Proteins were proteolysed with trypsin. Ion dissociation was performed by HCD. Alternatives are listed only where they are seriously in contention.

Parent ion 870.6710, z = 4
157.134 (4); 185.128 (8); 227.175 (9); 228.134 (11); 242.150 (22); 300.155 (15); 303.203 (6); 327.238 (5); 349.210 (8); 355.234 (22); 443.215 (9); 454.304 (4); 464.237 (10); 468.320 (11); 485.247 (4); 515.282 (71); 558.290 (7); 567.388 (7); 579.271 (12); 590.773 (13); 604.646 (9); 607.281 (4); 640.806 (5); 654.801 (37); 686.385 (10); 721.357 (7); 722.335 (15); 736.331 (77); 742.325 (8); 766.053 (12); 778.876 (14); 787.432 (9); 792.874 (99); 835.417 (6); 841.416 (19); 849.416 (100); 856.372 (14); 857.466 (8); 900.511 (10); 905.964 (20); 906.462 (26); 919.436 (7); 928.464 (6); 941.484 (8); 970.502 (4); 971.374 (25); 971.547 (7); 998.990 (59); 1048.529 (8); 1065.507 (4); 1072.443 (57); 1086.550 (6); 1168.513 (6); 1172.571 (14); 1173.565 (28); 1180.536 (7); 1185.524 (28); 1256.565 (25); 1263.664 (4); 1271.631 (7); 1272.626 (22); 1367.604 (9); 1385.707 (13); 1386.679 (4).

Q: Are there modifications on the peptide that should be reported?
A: The answer is no.

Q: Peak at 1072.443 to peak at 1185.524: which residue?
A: Delta = 113.081; match: leucine or isoleucine (L/I) (residue mass 113.084).

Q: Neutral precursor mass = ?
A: 3478.655 Da, calculated as (m/z − 1.00728) × 4.

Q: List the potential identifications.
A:
  NRVDLQDSHDQYIIIADVQALTDNYDDTTK	0.99

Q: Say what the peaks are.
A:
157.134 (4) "internal IA-CO"; 185.128 (8) "internal IA"; 227.175 (9) "internal II"; 228.134 (11) "internal VQ"; 242.150 (22) "unassigned"; 300.155 (15) "internal IAD"; 303.203 (6) "unassigned"; 327.238 (5) "unassigned"; 349.210 (8) "y3"; 355.234 (22) "unassigned"; 443.215 (9) "unassigned"; 454.304 (4) "unassigned"; 464.237 (10) "y4"; 468.320 (11) "unassigned"; 485.247 (4) "b4"; 515.282 (71) "unassigned"; 558.290 (7) "unassigned"; 567.388 (7) "unassigned"; 579.271 (12) "unassigned"; 590.773 (13) "b10^2"; 604.646 (9) "unassigned"; 607.281 (4) "unassigned"; 640.806 (5) "unassigned"; 654.801 (37) "b11^2"; 686.385 (10) "unassigned"; 721.357 (7) "unassigned"; 722.335 (15) "unassigned"; 736.331 (77) "b12^2"; 742.325 (8) "y6"; 766.053 (12) "unassigned"; 778.876 (14) "unassigned"; 787.432 (9) "unassigned"; 792.874 (99) "b13^2"; 835.417 (6) "unassigned"; 841.416 (19) "b7"; 849.416 (100) "b14^2"; 856.372 (14) "y7"; 857.466 (8) "unassigned"; 900.511 (10) "unassigned"; 905.964 (20) "b15^2"; 906.462 (26) "b15^2+i"; 919.436 (7) "unassigned"; 928.464 (6) "unassigned"; 941.484 (8) "b16^2"; 970.502 (4) "unassigned"; 971.374 (25) "unassigned"; 971.547 (7) "unassigned"; 998.990 (59) "b17^2"; 1048.529 (8) "b18^2"; 1065.507 (4) "b9"; 1072.443 (57) "y9"; 1086.550 (6) "y19^2"; 1168.513 (6) "y10-NH3"; 1172.571 (14) "unassigned"; 1173.565 (28) "unassigned"; 1180.536 (7) "b10"; 1185.524 (28) "y10"; 1256.565 (25) "y11"; 1263.664 (4) "unassigned"; 1271.631 (7) "unassigned"; 1272.626 (22) "unassigned"; 1367.604 (9) "y12-NH3"; 1385.707 (13) "unassigned"; 1386.679 (4) "unassigned".
Probably mixed in: GALLLVSDNPMIPDGVK/2 at m/z 869.97, with 242.150 b3, 303.203 y3, 355.234 b4, 468.320 b5, 515.282 y5, 567.388 b6, 970.502 y9, 1172.571 y11, 1271.631 y12